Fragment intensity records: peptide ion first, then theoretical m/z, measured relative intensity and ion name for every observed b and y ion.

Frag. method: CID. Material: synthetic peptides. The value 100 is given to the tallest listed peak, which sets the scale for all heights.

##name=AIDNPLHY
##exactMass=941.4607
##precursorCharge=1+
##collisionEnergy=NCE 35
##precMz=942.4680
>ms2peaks
319.140: 15 (y2)
414.198: 2 (b4)
432.224: 2 (y3)
511.251: 7 (b5)
529.277: 23 (y4)
624.335: 9 (b6)
643.320: 23 (y5)
758.347: 9 (y6)
761.394: 100 (b7)

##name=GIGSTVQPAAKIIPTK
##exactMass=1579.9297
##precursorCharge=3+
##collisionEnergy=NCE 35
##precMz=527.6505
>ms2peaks
171.113: 6 (b2)
228.134: 2 (b3)
315.166: 2 (b4)
416.214: 2 (b5)
469.805: 4 (y9^2)
583.369: 19 (y11^2)
633.893: 20 (y12^2)
643.341: 1 (b7)
677.409: 11 (y13^2)
705.919: 100 (y14^2)

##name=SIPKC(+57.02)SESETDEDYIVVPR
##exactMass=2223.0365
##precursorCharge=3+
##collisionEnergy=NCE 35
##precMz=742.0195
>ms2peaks
272.172: 33 (y2)
371.240: 60 (y3)
373.732: 1 (y6^2)
445.208: 2 (b8^2)
470.309: 65 (y4)
509.729: 2 (b9^2)
583.393: 32 (y5)
586.302: 2 (b5)
603.804: 3 (y10^2)
617.766: 4 (b11^2)
668.325: 2 (y11^2)
673.334: 3 (b6)
682.288: 4 (b12^2)
711.841: 4 (y12^2)
746.456: 2 (y6)
802.376: 3 (b7)
819.878: 2 (y14^2)
821.333: 36 (b14^2)
861.483: 15 (y7)
877.875: 52 (b15^2)
899.894: 2 (y15^2)
927.409: 100 (b16^2)
963.941: 2 (y16^2)
976.943: 68 (b17^2)
990.525: 6 (y8)
1012.467: 30 (y17^2)
1018.451: 5 (b9)
1025.470: 3 (b18^2)
1105.552: 2 (y9)
1119.499: 1 (b10)
1234.526: 1 (b11)
1478.595: 2 (b13)

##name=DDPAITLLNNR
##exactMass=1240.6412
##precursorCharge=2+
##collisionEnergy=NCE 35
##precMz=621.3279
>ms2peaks
289.162: 5 (y2)
328.114: 2 (b3)
399.151: 17 (b4)
403.205: 34 (y3)
506.301: 100 (y9^2)
512.235: 59 (b5)
516.289: 40 (y4)
563.814: 3 (y10^2)
613.283: 10 (b6)
629.373: 20 (y5)
726.367: 21 (b7)
730.421: 95 (y6)
839.451: 34 (b8)
843.505: 14 (y7)
914.542: 3 (y8)
953.494: 5 (b9)
1011.595: 3 (y9)
1067.537: 2 (b10)

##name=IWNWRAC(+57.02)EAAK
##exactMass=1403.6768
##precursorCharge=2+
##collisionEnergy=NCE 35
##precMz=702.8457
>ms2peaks
218.150: 7 (y2)
289.187: 26 (y3)
289.634: 4 (y5^2)
300.171: 19 (b2)
403.203: 4 (y7^2)
414.214: 11 (b3)
418.230: 11 (y4)
494.235: 7 (b7^2)
496.243: 22 (y8^2)
553.264: 44 (y9^2)
558.756: 11 (b8^2)
578.260: 11 (y5)
594.274: 26 (b9^2)
600.293: 11 (b4)
629.793: 22 (b10^2)
646.304: 100 (y10^2)
649.297: 81 (y6)
756.394: 15 (b5)
805.398: 11 (y7)
827.431: 15 (b6)
987.462: 22 (b7)
991.478: 19 (y8)
1105.521: 48 (y9)
1116.504: 67 (b8)
1187.542: 41 (b9)
1258.579: 78 (b10)
1291.600: 4 (y10)

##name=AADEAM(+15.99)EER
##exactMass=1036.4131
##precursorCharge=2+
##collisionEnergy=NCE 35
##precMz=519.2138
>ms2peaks
175.119: 21 (y1)
258.108: 37 (b3)
304.162: 26 (y2)
387.151: 21 (b4)
390.663: 11 (y6^2)
433.204: 47 (y3)
448.177: 100 (y7^2)
458.188: 26 (b5)
483.695: 26 (y8^2)
580.240: 63 (y4)
605.224: 16 (b6)
651.277: 95 (y5)
734.266: 16 (b7)
780.319: 37 (y6)
863.309: 16 (b8)
895.346: 84 (y7)